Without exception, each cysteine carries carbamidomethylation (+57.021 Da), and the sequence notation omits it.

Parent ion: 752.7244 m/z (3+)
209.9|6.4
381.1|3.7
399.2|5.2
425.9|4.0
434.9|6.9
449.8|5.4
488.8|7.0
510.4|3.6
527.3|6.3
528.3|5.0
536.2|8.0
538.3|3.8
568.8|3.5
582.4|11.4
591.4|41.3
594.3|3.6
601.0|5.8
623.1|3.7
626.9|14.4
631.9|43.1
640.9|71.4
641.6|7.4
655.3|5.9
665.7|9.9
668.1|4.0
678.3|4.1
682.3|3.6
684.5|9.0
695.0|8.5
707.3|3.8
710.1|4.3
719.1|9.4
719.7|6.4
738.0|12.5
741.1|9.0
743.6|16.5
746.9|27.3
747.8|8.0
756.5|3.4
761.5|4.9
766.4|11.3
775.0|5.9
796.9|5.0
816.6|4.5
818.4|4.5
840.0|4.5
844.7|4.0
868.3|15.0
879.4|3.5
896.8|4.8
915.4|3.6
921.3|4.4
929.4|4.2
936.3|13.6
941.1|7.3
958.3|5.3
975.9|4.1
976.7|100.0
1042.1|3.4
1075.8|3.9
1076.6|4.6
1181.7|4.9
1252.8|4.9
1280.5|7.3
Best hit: CTHVRVN[+0.9840]GQKVPLTSAMTQK, probability 0.90
Mass error: -0.0 ppm
Bonds covered: 9 of 19
Order taken from the database: C1-H3, V4-N7, G8-Q9, T14-S15, A16-M17, T18-K20
Explained peaks: 381.1 is b3-H2O; 399.2 is b3; 527.3 is b9^2; 538.3 is y10^2; 582.4 is b10-H2O^2; 591.4 is b10^2; 631.9 is b11-H2O^2; 640.9 is b11^2; 695.0 is y13^2; 743.6 is y14-H2O^2; 746.9 is precursor-H2O^3; 766.4 is y7; 840.0 is b15^2; 868.3 is b7; 879.4 is y8; 941.1 is b17^2; 976.7 is y9; 1075.8 is y10; 1181.7 is b10

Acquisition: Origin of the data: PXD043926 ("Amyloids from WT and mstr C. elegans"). In terms of species, the sample is from Caenorhabditis elegans. Experimental condition: strain: N2; genotype: wild type; material: whole worms; time: young adult; extract: amyloid enrichment (water-recovered, NaCl-precipitated insoluble fraction). The digest was prepared with trypsin. Fragmentation: HCD; instrument: Orbitrap Fusion Lumos. Expect fragment mass errors of up to 0.5 m/z.